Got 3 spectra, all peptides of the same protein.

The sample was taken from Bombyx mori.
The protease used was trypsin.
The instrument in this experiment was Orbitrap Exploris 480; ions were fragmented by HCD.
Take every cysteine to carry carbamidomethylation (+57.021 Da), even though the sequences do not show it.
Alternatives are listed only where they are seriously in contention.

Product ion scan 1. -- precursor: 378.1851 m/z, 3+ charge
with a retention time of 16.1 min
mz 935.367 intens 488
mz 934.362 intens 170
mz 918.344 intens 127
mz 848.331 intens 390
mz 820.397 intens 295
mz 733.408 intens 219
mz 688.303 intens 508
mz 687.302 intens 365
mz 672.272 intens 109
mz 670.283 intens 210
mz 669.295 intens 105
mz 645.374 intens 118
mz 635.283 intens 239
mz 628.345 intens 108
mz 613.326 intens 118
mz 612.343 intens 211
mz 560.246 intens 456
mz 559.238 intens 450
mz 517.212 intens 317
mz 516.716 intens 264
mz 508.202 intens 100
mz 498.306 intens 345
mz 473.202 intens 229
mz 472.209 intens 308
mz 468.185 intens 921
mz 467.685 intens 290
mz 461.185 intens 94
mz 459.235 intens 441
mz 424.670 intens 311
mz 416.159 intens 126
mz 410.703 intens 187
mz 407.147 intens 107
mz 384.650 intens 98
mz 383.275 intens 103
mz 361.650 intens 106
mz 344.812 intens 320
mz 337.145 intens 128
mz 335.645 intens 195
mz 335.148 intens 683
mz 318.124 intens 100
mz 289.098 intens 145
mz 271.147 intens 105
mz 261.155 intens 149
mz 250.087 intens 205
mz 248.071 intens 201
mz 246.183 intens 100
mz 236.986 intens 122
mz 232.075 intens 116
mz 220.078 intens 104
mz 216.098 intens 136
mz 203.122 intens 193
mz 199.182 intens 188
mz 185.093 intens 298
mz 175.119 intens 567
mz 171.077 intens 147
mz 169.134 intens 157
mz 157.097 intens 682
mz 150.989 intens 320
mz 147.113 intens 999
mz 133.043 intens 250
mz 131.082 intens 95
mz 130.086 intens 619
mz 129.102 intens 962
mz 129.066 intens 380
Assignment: GASPGKDCNVK, 0.99
Annotation:
b2 129.066
y1-H2O 129.102
y1-NH3 130.086
imm(C(cam)) 133.043
y1 147.113
b3 216.098
y2 246.183
y7^2 410.703
y8^2 459.235
y5 635.283
y7 820.397
Probable co-eluting peptide: VPSCQSHCR (3+, m/z 377.50): y1 175.119, y2 335.148, y3 472.209, y4 559.238, y5 687.302, y7 934.362

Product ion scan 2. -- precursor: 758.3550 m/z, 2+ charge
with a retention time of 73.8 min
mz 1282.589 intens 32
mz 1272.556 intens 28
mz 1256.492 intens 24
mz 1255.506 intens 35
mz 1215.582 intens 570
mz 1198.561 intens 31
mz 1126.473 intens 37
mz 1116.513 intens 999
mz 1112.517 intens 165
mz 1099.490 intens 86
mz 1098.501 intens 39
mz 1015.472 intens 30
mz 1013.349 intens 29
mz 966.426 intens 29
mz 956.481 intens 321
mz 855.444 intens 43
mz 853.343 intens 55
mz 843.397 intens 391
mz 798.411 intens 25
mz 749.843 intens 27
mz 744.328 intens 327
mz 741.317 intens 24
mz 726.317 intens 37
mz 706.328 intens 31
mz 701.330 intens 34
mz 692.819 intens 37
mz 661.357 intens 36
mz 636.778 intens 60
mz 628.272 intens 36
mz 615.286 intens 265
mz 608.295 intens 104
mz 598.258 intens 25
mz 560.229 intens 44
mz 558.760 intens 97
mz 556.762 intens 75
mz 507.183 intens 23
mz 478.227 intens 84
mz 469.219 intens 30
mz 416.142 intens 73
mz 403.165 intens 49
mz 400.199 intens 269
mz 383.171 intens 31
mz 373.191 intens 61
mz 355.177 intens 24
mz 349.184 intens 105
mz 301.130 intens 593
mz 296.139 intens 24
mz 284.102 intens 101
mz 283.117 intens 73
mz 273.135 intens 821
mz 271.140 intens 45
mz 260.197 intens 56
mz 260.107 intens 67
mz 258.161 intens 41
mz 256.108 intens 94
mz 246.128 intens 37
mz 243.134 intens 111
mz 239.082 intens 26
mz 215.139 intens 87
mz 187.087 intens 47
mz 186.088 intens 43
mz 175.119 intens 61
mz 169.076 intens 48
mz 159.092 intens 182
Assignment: NWVCLVEHESSR, 0.99
Annotation:
imm(W) 159.092
y1 175.119
int. VC 260.107
a2 273.135
b2-H2O 283.117
b2-NH3 284.102
b2 301.130
y3 349.184
int. VCL 373.191
b3-NH3 383.171
b3 400.199
y4 478.227
y9^2 558.760
b4 560.229
y5-NH3 598.258
y10^2 608.295
y5 615.286
y11-NH3^2 692.819
y11^2 701.330
y6-H2O 726.317
y6 744.328
prec-NH3^2 749.843
y7 843.397
y8 956.481
y9-H2O 1098.501
y9-NH3 1099.490
y9 1116.513
y10-NH3 1198.561
y10 1215.582

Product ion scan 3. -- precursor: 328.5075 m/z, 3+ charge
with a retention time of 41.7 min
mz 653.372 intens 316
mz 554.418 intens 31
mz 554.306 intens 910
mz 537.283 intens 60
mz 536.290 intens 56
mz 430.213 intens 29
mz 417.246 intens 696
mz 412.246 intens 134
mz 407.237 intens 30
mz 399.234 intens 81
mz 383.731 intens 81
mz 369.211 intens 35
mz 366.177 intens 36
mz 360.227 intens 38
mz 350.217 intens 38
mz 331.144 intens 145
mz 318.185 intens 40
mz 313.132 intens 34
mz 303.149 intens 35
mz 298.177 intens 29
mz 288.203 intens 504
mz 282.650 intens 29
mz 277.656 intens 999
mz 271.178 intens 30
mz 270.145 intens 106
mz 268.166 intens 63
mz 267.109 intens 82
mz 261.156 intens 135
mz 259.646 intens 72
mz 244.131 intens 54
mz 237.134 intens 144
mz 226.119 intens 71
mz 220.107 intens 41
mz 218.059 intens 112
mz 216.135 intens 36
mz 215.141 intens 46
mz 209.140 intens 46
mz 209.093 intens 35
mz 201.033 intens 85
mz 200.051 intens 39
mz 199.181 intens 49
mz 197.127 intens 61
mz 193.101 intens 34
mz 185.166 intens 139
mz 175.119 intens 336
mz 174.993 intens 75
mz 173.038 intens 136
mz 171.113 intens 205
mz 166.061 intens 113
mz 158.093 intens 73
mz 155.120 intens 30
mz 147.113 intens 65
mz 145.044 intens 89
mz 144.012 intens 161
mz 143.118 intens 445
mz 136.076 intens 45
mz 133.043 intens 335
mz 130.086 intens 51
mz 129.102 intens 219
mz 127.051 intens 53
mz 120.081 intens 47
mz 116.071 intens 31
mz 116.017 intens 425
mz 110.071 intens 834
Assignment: CGLVHELR, 0.99
Annotation:
imm(H) 110.071
a1 133.043
int. GL-CO 143.118
y1-NH3 158.093
int. GL 171.113
y1 175.119
b2-H2O 200.051
int. VH-CO 209.140
b2 218.059
int. VH 237.134
int. HE 267.109
y2-NH3 271.178
y4^2 277.656
y2 288.203
a3 303.149
b3-H2O 313.132
y5-H2O^2 318.185
b3 331.144
int. LVH 350.217
int. VHE 366.177
y6^2 383.731
y3-H2O 399.234
int. GLVH 407.237
y7^2 412.246
y3 417.246
b4 430.213
y4-H2O 536.290
y4-NH3 537.283
y4 554.306
y5 653.372

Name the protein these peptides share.
Lysozyme (P48816).

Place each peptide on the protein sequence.
CGLVHELR (24-31), NWVCLVEHESSR (42-53), GASPGKDCNVK (82-92).

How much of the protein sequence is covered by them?
They cover 23% of the protein, 31 of its 137 residues.